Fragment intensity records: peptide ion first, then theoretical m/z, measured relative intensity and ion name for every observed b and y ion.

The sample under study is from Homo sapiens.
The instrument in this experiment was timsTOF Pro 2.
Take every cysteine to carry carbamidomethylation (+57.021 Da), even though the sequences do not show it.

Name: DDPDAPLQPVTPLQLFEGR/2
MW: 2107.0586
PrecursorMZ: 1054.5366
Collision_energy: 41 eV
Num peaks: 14
443.141 33 b4
514.178 37 b5
611.231 81 b6
724.315 71 b7
749.394 78 y6
852.373 100 b8
862.478 44 y7
959.531 78 y8
1048.495 76 b10
1060.579 17 y9
1149.542 44 b11
1159.647 32 y10
1256.700 79 y11
1384.758 72 y12

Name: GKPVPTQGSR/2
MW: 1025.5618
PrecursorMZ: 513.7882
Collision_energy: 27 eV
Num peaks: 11
283.176 25 b3
319.172 9 y3
382.245 19 b4
447.231 16 y4
548.279 18 y5
645.331 100 y6
708.404 17 b7
744.400 26 y7
765.425 21 b8
841.453 79 y8
852.457 18 b9

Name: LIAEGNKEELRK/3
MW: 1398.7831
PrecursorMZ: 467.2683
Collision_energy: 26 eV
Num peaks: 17
227.175 5 b2
298.213 1 b3
303.214 4 y2
401.743 6 y6++
416.298 5 y3
427.255 4 b4
458.764 7 y7++
487.275 8 y8++
545.341 4 y4
551.796 8 y9++
587.315 100 y10++
643.857 17 y11++
674.383 9 y5
802.478 7 y6
916.521 1 y7
973.543 4 y8
1102.585 3 y9

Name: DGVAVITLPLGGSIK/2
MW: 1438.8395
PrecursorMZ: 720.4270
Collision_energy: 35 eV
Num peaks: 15
272.124 42 b3
343.161 84 b4
442.230 100 b5
461.272 29 y5
555.314 50 b6
574.356 38 y6
656.361 35 b7
671.409 81 y7
769.445 25 b8
784.493 94 y8
885.540 57 y9
998.624 89 y10
1036.604 7 b11
1097.693 30 y11
1168.730 37 y12

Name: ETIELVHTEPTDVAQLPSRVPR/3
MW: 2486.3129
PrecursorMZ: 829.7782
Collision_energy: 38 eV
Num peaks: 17
473.224 56 b4
561.841 80 y10++
586.308 65 b5
683.330 67 b12++
718.404 83 y13++
768.383 85 b14++
782.926 51 y14++
822.436 96 b7
832.412 26 b15++
833.450 100 y15++
901.979 70 y16++
923.483 12 b8
951.513 69 y17++
952.569 80 y8
1008.055 70 y18++
1072.577 53 y19++
1464.722 38 b13

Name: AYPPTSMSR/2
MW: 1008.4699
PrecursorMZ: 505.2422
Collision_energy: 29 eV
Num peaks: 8
235.108 15 b2
262.151 11 y2
393.191 6 y3
480.223 16 y4
581.271 20 y5
617.293 6 b6
678.324 100 y6
775.377 50 y7